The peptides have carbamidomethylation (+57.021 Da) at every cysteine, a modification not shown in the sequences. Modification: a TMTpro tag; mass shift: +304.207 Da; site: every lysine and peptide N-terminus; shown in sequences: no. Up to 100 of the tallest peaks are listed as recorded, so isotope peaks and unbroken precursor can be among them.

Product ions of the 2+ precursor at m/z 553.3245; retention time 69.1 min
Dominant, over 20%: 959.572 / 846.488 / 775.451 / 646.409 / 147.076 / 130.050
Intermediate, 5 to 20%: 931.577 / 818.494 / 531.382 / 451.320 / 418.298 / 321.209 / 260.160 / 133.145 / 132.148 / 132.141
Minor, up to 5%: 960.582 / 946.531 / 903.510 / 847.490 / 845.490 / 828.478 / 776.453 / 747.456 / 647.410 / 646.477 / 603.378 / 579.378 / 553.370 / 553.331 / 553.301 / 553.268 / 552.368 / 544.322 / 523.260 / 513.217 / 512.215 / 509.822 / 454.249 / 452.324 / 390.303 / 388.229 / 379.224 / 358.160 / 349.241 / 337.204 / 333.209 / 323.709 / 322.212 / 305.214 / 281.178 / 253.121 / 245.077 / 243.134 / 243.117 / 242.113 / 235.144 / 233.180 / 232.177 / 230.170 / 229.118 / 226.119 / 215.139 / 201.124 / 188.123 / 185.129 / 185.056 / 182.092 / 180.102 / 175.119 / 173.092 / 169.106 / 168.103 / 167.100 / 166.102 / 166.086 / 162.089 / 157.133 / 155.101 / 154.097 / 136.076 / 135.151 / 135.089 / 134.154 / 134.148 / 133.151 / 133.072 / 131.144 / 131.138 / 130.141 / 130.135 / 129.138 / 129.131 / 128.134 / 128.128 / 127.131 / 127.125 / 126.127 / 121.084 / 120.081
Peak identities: b5 (846.488), y1 (147.076), b4 (775.451), b6 (959.572), b3 (646.409), b1 (418.298), y2 (260.160), b2 (531.382), a5 (818.494), reporter ion (132.148), reporter ion (133.145), reporter ion (132.141), a6 (931.577), int. DE (245.077), a4 (747.456), reporter ion (130.141), reporter ion (131.138), intact tag (305.214), reporter ion (131.144), b5 isotope (847.490), a1 (390.303), reporter ion (130.135), reporter ion (129.131), reporter ion (127.131), y2-17 (243.134), b5-18 (828.478), int. LD (229.118), b4 isotope (776.453), reporter ion (128.128), reporter ion (128.134), reporter ion (135.151), reporter ion (129.138), reporter ion (134.148), reporter ion (134.154), reporter ion (127.125), reporter ion (133.151), int. AI-28 (157.133), reporter ion (126.127), b6 isotope (960.582), b3 isotope (647.410), int. LDE (358.160), int. AI (185.129), p-18^2 (544.322), int. LD-28 (201.124)
Ranked matches:
* LLDEAIQ | fair
* LIDEAIQ | speculative
Leucine and isoleucine cannot be told apart here.
Observed mass: 1104.634 Da

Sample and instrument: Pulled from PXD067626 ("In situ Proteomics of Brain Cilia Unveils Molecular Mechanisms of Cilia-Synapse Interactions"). The sample was prepared from Mus musculus. Recorded for this sample: extract: streptavidin-enriched biotinylated proteins; fraction: fraction 2. Enzyme: trypsin. Fragmentation was carried out by HCD.